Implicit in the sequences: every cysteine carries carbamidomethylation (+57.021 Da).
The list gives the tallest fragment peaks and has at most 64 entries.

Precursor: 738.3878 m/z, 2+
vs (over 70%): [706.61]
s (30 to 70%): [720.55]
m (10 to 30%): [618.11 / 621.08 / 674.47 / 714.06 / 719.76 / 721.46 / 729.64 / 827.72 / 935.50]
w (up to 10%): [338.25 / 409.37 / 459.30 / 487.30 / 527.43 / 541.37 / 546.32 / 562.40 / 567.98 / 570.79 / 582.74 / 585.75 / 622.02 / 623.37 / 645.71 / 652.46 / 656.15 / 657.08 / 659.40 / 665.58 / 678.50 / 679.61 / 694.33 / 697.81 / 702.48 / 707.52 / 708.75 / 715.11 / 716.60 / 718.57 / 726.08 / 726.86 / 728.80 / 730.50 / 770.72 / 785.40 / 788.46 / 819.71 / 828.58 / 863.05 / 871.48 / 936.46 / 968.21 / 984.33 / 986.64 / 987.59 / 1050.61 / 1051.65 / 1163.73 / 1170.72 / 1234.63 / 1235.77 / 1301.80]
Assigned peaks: 338.25: y2 +YR | 546.32: y4 +HA | 659.40: y5 +I | 788.46: y6 +E | 935.50: y7 +M[Oxidation] | 1163.73: y9 +LD | 1234.63: y10 +A | 618.11: y10 2+ | 674.47: y11 2+ +L | 541.37: b5 | 1301.80: b11 | 729.64: precursor-H2O 2+ | 936.46: y7 iso1 | 1235.77: y10 iso1
Peptide matches:
  KLALDM[Oxidation]EIHAYR, 99%
PTMs: oxidation on M6 | Calculated monoisotopic mass: 1474.7602 Da | Precursor mass error: +0.6 ppm | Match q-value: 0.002 | From protein: Prelamin-A/C (LMNA, P02545) | Organism: Homo sapiens | Observed mass: 1474.761 Da | Termini: one end was not made by the enzyme

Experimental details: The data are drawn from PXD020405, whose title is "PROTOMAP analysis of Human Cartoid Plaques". The sample is from Homo sapiens. 100 µg protein extract separated on 10% SDS-PAGE; each lane cut into 22 bands, in-gel trypsin digestion; label-free LC-MS/MS on LTQ or LTQ Orbitrap Velos. Conditions of this sample: material: carotid atherosclerotic plaque tissue; clinical group: carotid atherosclerosis; method: SDS-PAGE in-gel tryptic digest, label-free LC-MS/MS; fraction: gel band 7. The digest was prepared with trypsin. How were the ions fragmented? By CID. Fragment masses are of low resolution, good to about 0.5 m/z.